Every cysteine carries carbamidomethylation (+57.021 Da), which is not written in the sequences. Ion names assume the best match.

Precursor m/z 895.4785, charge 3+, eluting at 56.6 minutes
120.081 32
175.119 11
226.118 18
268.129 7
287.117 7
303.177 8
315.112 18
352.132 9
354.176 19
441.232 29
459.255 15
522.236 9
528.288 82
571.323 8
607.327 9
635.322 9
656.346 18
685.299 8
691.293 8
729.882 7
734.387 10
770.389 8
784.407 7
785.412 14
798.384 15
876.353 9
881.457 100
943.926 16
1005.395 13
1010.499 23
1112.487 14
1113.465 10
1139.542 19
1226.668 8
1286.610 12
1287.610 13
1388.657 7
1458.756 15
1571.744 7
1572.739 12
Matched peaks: 120.081: Imm-F, 1458.756: y14+, 459.255: y5+, 785.412: b8+, 1226.668: b12+, 729.882: y14++
Candidate: LAGSKDNVISQIPSQVQELAFPGSAK
ID confidence: uncertain, 60%
Precursor neutral mass: 2683.414 Da

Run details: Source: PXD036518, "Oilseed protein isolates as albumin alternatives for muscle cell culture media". Conditions of this sample: organism: Glycine max; material: soybean protein isolate; extract: alkaline extraction, acid precipitation, soluble at pH 7.2, ultrafiltration 3 kDa. Digestion was done with trypsin. Spectra from Orbitrap Exploris 480, fragmentation method HCD.